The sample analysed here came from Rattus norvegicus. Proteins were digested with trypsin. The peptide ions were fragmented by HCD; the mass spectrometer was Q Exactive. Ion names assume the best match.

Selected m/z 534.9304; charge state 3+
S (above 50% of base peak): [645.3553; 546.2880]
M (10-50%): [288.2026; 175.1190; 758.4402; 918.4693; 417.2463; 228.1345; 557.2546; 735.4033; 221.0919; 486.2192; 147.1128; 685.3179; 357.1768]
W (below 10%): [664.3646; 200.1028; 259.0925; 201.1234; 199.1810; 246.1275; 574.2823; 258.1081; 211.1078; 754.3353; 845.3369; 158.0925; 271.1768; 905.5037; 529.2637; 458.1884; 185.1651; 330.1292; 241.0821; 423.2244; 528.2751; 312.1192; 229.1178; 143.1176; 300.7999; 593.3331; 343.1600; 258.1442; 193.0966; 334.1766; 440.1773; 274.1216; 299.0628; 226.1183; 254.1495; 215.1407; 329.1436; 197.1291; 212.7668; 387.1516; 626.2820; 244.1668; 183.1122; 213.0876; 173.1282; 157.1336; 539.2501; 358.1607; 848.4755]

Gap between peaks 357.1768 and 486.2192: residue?
The step is 129.0424; glutamate (E) has residue mass 129.0426 and matches it.

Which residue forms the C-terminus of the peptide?
It is arginine (R).

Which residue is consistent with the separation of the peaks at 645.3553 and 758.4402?
With a residue mass of 113.0841, leucine or isoleucine (L/I) matches the gap of 113.0849.

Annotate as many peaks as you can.
175.1190 y1
288.2026 y2
417.2463 y3
546.2880 y4
645.3553 y5
758.4402 y6
918.4693 y7
228.1345 b2
357.1768 b3
486.2192 b4
557.2546 b5
685.3179 b6
158.0925 y1-NH3
271.1768 y2-NH3
528.2751 y4-H2O
211.1078 b2-NH3
539.2501 b5-H2O
529.2637 a5
200.1028 internal AQ
201.1234 internal VE-CO
229.1178 internal VE
241.0821 internal EE-H2O
246.1275 internal C(cam)L-CO
258.1081 internal QE
259.0925 internal EE
274.1216 internal C(cam)L
312.1192 internal EEA-H2O
329.1436 internal EAQ
330.1292 internal EEA
358.1607 internal VEE
387.1516 internal QEE
458.1884 internal QEEA

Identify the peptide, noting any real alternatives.
VQEEAQC(cam)LVEELR
Chance of being right: 0.99

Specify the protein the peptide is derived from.
Cytochrome P450 2C7 (Cyp2c7, P05179), residues 145 to 157; the same sequence is also encoded elsewhere (other genes: 5).

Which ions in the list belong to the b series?
b2, b3, b4, b5 and b6.

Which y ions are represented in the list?
y1, y2, y3, y4, y5, y6 and y7.

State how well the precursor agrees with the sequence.
Theoretical m/z = 534.9313, thus error = -1.6 ppm.